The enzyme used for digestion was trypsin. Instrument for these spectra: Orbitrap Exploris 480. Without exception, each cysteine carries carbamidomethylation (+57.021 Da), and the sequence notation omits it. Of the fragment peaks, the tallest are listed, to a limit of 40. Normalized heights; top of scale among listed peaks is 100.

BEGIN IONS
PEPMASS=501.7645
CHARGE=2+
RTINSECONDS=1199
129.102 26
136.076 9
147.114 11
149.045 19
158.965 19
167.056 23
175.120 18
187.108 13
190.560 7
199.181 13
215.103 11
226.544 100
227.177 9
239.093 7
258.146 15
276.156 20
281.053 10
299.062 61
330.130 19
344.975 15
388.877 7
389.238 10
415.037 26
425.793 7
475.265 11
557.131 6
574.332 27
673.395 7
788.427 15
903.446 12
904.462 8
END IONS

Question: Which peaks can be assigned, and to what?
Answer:
- y1 +R, 175.120
- y4 +QAT, 475.265
- y5 +V, 574.332
- y6 +V, 673.395
- y7 +D, 788.427
- y8 +D, 903.446
- b2 +VD, 215.103
- b3 +D, 330.130
- a2, 187.108

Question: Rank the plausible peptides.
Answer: VDDVVQATR
Confidence: near certain